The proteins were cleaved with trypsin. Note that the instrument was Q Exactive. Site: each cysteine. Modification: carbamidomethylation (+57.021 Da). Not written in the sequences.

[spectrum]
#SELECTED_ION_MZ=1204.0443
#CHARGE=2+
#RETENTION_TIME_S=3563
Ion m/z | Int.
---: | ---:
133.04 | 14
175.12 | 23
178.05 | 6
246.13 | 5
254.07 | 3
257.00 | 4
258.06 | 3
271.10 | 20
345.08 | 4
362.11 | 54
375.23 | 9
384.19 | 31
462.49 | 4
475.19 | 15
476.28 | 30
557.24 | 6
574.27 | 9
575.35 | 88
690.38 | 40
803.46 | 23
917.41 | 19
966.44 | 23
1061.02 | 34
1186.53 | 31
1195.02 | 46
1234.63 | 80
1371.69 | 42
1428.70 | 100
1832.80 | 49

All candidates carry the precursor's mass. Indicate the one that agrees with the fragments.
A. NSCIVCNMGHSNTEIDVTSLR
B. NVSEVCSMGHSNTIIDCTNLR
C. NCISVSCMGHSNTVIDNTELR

Pick A, NSCIVCNMGHSNTEIDVTSLR.

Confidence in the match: 0.99
Fragment matches: 133.04 = immonium C(cam); 175.12 = y1; 345.08 = b3-NH3; 362.11 = b3; 375.23 = y3; 475.19 = b4; 476.28 = y4; 557.24 = b5-NH3; 574.27 = b5; 575.35 = y5; 690.38 = y6; 803.46 = y7; 917.41 = y16^2; 1195.02 = precursor-H2O^2; 1234.63 = y11; 1371.69 = y12; 1428.70 = y13